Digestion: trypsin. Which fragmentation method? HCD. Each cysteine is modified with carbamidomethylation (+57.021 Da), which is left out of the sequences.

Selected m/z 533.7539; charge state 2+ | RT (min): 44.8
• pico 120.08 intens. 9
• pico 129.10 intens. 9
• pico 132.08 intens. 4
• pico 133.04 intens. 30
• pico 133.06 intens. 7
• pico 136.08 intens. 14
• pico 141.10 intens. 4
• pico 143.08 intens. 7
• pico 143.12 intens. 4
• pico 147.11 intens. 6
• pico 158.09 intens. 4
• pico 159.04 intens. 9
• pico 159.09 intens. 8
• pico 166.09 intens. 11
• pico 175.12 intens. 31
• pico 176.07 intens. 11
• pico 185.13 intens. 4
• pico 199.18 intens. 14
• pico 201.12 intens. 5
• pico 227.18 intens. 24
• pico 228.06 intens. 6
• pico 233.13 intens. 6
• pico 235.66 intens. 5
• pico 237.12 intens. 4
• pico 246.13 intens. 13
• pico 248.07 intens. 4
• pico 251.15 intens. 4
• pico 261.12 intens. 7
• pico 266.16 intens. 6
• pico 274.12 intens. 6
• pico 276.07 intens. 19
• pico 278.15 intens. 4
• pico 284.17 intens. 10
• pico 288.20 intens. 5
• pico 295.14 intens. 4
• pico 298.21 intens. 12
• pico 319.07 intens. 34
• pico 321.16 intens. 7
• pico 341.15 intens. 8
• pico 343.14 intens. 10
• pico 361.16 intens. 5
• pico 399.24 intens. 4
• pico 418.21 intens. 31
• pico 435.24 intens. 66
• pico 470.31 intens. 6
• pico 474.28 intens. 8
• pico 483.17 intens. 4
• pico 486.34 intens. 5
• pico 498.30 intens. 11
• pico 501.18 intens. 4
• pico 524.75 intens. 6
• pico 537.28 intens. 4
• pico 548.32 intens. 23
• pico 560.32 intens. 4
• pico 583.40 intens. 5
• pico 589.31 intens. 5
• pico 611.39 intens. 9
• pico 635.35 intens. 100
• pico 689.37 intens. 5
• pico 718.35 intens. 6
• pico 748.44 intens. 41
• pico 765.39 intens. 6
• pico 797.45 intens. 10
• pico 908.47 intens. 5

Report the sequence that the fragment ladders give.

The neutral mass of the precursor (m/z 533.7539, 2+) is 1065.493 Da.

From a start of water plus a proton (19.018), the y ions read from the C-terminal end:
y1 175.12: +156.10 = R
y3 435.24: +260.12 = a mass that would fit L/I + M(+15.99), or P + Y
y4 548.32: +113.08 = L/I
y5 635.35: +87.03 = S
y6 748.44: +113.09 = L/I
y7 908.47: +160.03 = C(+57.02)
What remains between the final y ion and the whole peptide (MH+)? 158.03 = D with the terminal +43.01

b series from the N-terminal end, starting value H+ (1.007):
b1 159.04: +158.03 = D with the terminal +43.01
b2 319.07: +160.03 = C(+57.02)

Together the steps give (carb)-DCLSL(260.12 Da)R, with each open stretch written as its mass. Read L as L or I.

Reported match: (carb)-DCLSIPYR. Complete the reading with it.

260.12 = PY (calculated 260.116)
Peptide mass: 1065.491 Da (calculated).

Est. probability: 99%
Assigned peaks: y1 175.12; y3 435.24; y4 548.32; y5 635.35; y6 748.44; y7 908.47; b1 159.04; b2 319.07; y1-17 158.09; y2-17 321.16; y3-17 418.21; b4-18 501.18; parent-18(2+) 524.75; LS internal 201.12; PY-28 internal 233.13; CL-28 internal 246.13; PY internal 261.12; CL internal 274.12; CLS-18 internal 343.14; CLS internal 361.16; imm(C(cam)) 133.04; imm(Y) 136.08